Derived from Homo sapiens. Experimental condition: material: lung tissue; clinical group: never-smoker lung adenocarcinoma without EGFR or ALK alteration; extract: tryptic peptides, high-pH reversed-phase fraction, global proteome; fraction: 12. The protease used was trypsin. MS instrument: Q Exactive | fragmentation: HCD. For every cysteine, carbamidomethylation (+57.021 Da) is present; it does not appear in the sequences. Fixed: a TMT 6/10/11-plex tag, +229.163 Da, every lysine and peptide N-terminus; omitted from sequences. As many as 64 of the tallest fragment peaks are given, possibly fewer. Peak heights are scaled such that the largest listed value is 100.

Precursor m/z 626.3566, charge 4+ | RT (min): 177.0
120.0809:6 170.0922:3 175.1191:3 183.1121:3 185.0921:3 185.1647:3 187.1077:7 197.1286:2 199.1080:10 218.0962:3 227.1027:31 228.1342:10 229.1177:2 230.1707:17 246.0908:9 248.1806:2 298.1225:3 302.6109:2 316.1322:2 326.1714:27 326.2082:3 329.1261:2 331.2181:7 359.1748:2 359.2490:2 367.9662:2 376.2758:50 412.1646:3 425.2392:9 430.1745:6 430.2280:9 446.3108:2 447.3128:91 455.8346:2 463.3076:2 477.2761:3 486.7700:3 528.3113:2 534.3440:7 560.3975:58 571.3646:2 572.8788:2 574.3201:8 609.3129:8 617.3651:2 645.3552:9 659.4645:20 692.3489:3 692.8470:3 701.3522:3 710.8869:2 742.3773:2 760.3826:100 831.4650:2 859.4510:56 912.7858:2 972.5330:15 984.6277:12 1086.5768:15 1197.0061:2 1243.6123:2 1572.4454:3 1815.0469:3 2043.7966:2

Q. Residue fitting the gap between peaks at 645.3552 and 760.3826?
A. The match is aspartate (D): gap 115.0274, residue mass 115.0269.

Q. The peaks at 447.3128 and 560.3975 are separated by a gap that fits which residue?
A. The gap is 113.0847, which matches leucine or isoleucine (L/I), residue mass 113.0841.

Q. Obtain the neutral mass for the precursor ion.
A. Neutral mass = 4 × (m/z − 1.00728) = 2501.397 Da.

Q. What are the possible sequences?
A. {"TWGADVINMTTVPEVVLAK": "99%"}

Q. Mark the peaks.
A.
- internal VP, 197.1286
- internal PE-CO, 199.1080
- internal NM-CO, 218.0962
- internal PE, 227.1027
- internal IN, 228.1342
- internal EV, 229.1177
- intact tag, 230.1707
- internal NM, 246.0908
- internal VPE, 326.1714
- b1, 331.2181
- internal INM, 359.1748
- y1-NH3, 359.2490
- y1, 376.2758
- internal VPEV, 425.2392
- internal WGAD, 430.1745
- y2, 447.3128
- y3, 560.3975
- b3, 574.3201
- a4, 617.3651
- b4, 645.3552
- y4, 659.4645
- b5-H2O, 742.3773
- b5, 760.3826
- b6, 859.4510
- b7, 972.5330
- y7, 984.6277
- b8, 1086.5768